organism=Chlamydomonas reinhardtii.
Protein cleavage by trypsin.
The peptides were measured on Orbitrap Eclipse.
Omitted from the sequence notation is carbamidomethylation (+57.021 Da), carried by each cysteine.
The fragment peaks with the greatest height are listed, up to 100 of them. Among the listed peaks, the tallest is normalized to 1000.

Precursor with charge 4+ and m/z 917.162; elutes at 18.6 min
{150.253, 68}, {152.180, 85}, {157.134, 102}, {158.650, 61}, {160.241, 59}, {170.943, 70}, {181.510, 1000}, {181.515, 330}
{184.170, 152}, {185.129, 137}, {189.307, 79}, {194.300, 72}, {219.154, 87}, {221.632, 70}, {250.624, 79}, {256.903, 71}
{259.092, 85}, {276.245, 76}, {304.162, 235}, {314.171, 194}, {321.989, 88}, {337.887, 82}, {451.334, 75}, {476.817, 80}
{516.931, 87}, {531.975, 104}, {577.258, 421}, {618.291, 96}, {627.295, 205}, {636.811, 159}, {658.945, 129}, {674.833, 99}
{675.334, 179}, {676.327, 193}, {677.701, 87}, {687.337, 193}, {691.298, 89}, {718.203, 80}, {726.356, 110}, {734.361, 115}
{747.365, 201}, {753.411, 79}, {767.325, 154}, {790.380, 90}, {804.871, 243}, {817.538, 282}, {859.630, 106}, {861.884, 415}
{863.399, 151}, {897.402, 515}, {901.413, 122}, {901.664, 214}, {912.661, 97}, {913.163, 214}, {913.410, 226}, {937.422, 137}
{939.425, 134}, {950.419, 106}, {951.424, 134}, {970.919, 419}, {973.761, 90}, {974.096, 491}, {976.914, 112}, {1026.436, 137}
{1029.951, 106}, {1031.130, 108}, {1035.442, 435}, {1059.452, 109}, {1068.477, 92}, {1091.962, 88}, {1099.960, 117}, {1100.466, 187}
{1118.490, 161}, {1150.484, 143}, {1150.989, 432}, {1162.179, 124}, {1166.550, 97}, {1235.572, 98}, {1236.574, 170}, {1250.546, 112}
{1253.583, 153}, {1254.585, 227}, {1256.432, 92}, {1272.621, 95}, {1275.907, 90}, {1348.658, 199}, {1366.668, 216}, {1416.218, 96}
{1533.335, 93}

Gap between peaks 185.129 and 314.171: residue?
A gap of 129.042 fits glutamate (E), residue mass 129.043.

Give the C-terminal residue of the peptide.
Arginine, R.

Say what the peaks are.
{"304.162": "y2", "577.258": "y5", "676.327": "y6", "747.365": "y7", "1272.621": "y12", "636.811": "y12^2+", "687.337": "y13^2+", "861.884": "y16^2+", "897.402": "y17^2+", "970.919": "y18^2+", "1035.442": "y19^2+", "1099.960": "y20^2+", "1150.484": "y21^2+", "767.325": "y21^3+", "1250.546": "y23^2+", "185.129": "b2", "314.171": "b3", "1166.550": "b10", "1253.583": "b11", "627.295": "b11^2+", "1366.668": "b12", "734.361": "b13^2+", "863.399": "b15^2+", "1029.951": "b18^2+", "973.761": "b26^3+", "1026.436": "y19-18^2+", "1118.490": "y21-64^2+", "1235.572": "b11-18", "618.291": "b11-18^2+", "1348.658": "b12-18", "674.833": "b12-18^2+", "157.134": "a2", "912.661": "parent-18^4+", "259.092": "int EE", "1100.466": "y20^2+ iso1", "1254.585": "b11 iso1"}

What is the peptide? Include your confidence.
* ALELCVEHDVSITEEM[Oxidation]ADSM[Oxidation]TPDKNAAVSADER (prob. 0.99)

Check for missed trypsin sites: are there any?
Missed cleavages: 1; C-terminal to K24.

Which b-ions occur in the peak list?
b2, b3, b10, b11, b12, b13, b15, b18 and b26.

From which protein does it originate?
Uncharacterized protein (CHLRE_08g362650v5, A0A2K3DGM1), residues 1102 to 1134 (shared; other genes: 1).